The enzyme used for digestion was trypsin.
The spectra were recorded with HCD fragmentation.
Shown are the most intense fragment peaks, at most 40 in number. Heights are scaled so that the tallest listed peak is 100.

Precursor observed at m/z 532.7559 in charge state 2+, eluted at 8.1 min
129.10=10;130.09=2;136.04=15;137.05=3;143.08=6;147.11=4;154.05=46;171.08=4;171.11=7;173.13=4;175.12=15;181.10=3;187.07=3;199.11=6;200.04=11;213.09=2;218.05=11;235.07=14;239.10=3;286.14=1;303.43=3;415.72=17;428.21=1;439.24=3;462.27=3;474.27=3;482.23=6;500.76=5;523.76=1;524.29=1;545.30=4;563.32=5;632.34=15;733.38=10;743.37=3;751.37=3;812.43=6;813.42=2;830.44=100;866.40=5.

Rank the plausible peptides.
* SM(ox)PTSAAIDR - near certain

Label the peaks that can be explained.
143.08: int. AA, 171.08: b2-CH4SO, 171.11: int. PT-CO, 175.12: y1, 181.10: int. PT-H2O, 199.11: int. PT, 235.07: b2, 286.14: int. PTS, 415.72: y8²⁺, 428.21: int. PTSAA, 474.27: y4, 500.76: precursor-CH4SO²⁺, 545.30: y5, 632.34: y6, 733.38: y7, 812.43: y8-H2O, 830.44: y8

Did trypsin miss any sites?
Zero missed sites.

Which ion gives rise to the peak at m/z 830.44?
The signal at m/z 830.44 is annotated y8: the last 8 residues (PTSAAIDR), charge 1+.

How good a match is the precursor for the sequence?
Calculation gives m/z 532.7557, hence an error of +0.4 ppm.